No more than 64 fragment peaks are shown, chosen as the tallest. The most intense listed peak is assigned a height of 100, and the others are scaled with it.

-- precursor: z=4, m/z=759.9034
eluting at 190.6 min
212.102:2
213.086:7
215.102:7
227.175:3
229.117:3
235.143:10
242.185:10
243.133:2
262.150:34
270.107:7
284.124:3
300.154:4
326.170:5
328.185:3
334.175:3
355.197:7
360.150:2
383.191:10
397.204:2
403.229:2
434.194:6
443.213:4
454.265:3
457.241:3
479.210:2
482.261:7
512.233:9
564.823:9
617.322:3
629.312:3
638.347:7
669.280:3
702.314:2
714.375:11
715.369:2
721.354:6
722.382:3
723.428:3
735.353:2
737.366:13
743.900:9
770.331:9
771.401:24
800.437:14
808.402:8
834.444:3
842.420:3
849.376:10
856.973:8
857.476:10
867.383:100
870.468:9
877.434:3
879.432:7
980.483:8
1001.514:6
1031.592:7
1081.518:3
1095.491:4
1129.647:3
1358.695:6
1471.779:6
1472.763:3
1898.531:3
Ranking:
1. LKPGDLVGVNKDSYLILETLPTEYDSR with an M+1 precursor, 90%
Modified residues: none | Calculated mass: 3034.5863 Da | Matched intensity: 53% | Backbone bonds with an ion: 10 of 26 | Source protein: 26S proteasome regulatory subunit 6A (PSMC3, P17980) | Precursor neutral mass: 3035.584 Da (M+1 peak) | Residues the ladder does not order: L1-K2, P3-V7, G8-Y14, L17-E18, T19-L20, E23-D25, S26-R27
What each peak is:
ion	m/z
y2	262.150
y5	669.280
y6	770.331
y7	867.383
y7^2+	434.194
y9	1081.518
b2	242.185
b7	723.428
b14^2+	743.900
b15^2+	800.437
b16^2+	856.973
y3-NH3	360.150
y7-H2O	849.376
int(LI)	227.175
int(DL)	229.117
int(LE)	243.133
int(PGD)	270.107
int(DLV)	328.185
int(PGDL)	383.191
int(VNKD)	457.241
int(DSYL)	479.210
int(PGDLV)	482.261
b16^2+ 13C	857.476

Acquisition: The sample was sourced from Homo sapiens. Sample conditions: material: colon mucosa biopsy; clinical group: rheumatoid arthritis, gastrointestinal healthy; method: label-free LC-MS/MS, Q Exactive Plus, positive DDA. Digestion was done with trypsin. Fragmentation used: HCD.